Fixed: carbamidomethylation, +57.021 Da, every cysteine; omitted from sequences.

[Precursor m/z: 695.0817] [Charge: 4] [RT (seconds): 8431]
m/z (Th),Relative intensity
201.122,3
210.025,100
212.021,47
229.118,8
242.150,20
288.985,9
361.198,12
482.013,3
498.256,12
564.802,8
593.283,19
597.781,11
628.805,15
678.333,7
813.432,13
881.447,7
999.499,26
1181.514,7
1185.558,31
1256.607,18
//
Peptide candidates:
1. LQEENGHSAVEVEVAGEGETTLHWR (prob. 0.90)
Molecular formula: C118H181N35O43; Monoisotopic mass: 2776.3052 Da; Matched intensity: 52%; Bonds covered: 9 of 24; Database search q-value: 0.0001; Taxon: Pseudomonas putida
Peak labels: VE-CO internal 201.122, VE internal 229.118, b2 242.150, y2 361.198, y3 498.256, y10++ 593.283, b11++ 597.781, y11++ 628.805, y12++ 678.333, y6 813.432, y8 999.499, y10 1185.558, y11 1256.607

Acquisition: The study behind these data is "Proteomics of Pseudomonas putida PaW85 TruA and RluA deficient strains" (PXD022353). Sample from Pseudomonas putida KT2440. Protease for the digest: trypsin. The instrument was LTQ Orbitrap XL.